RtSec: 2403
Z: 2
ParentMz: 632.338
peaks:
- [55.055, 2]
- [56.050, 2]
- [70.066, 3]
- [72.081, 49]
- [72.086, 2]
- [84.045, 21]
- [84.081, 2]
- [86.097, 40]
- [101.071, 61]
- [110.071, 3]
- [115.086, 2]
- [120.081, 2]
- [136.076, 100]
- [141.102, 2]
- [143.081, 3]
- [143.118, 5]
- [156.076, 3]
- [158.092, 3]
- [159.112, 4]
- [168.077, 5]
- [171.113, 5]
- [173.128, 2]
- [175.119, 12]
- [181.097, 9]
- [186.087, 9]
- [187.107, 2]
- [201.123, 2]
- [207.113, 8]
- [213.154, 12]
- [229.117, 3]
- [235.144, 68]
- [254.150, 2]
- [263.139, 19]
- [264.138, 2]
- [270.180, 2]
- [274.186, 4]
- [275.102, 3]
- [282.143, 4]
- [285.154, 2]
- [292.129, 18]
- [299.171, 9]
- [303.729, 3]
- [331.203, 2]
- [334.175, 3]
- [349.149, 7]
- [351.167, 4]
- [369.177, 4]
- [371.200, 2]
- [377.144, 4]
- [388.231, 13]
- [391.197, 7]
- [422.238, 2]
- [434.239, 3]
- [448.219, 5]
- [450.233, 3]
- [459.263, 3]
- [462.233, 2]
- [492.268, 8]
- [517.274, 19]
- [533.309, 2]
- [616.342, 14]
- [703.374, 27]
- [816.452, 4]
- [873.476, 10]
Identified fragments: y1+ = 175.119, y2+ = 274.186, y3+ = 388.231, y4+ = 517.274, y5+ = 616.342, y6+ = 703.374, y7+ = 816.452, y8+ = 873.476, b2+ = 263.139, b3+ = 391.197, b4+ = 448.219, y1-NH3+ = 158.092, y3-NH3+ = 371.200, y9-H2O++ = 492.268, a2+ = 235.144, GL-CO internal = 143.118, SV-CO internal = 159.112, GL internal = 171.113, LS-CO internal = 173.128, QG internal = 186.087, SV internal = 187.107, LS internal = 201.123, VE internal = 229.117, YQ internal = 292.129, QGL internal = 299.171, YQG internal = 349.149, YQGL internal = 462.233, imm(V) = 72.081, imm(E-H2O) = 84.045, imm(L/I) = 86.097, imm(Q) = 101.071, imm(Y) = 136.076
Candidates, best first:
1. VYQGLSVENVR	confident
Modified residues: none
Calculated monoisotopic mass: 1262.6619 Da
Intensity explained: 83%
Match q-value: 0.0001
Precursor neutral mass: 1262.661 Da
Residues whose order the peaks leave open: V1-Y2

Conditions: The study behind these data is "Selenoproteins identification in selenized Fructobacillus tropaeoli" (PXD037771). The analysed material came from Fructobacillus tropaeoli. Conditions of this sample: strain: CRL 2034; material: cell-free extract; medium: MRSf; time: 24 h growth; extract: size-exclusion chromatography selenium peak fraction, trypsin digest. Proteins were proteolysed with trypsin. Instrument: Q Exactive HF (fragmentation by HCD).